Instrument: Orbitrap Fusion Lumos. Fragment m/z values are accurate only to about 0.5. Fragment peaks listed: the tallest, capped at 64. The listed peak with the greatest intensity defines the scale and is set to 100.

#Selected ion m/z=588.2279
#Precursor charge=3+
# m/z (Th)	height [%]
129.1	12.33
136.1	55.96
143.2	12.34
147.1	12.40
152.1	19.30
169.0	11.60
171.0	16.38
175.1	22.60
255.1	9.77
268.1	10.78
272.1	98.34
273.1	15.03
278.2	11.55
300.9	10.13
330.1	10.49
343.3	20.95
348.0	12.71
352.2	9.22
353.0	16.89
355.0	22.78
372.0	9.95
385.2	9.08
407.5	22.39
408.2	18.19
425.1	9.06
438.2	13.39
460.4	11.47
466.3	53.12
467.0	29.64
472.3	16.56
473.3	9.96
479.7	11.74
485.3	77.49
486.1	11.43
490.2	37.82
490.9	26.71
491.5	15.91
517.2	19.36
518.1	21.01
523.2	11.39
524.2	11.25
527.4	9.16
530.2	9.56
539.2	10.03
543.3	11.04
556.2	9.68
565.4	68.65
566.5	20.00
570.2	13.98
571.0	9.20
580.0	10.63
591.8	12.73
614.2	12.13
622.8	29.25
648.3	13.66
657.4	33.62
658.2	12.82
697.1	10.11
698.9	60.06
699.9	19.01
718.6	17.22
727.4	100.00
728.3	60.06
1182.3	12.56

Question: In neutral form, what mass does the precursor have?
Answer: Taking the proton mass 1.00728 off the m/z and then multiplying by 3 gives 1761.662 Da.

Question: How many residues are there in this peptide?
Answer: 14 residues in total.

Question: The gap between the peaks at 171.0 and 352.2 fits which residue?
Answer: The difference is 181.2, which corresponds to threonine (T) with phosphorylation, residue mass 181.0.

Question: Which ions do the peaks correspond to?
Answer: 175.1 y1; 272.1 y2; 343.3 y5(2+); 472.3 y7(2+); 565.4 y9(2+); 622.8 y10(2+); 171.0 b2; 352.2 b3; 255.1 y2-NH3; 657.4 y11-H3PO4(2+); 466.3 b8-H2O(2+); 490.9 b9-H3PO4(2+); 143.2 a2

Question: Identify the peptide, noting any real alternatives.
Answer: LGT[Phospho]S[Phospho]DGEEERQEPR
Match probability: 99%
Competing matches: none

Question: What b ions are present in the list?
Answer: b2 and b3.

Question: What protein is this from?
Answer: tRNA methyltransferase 10 homolog A (Trmt10a, Q8C1Z8), residues 19 to 32.

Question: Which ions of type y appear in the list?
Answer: y1, y2, y5, y7, y9 and y10.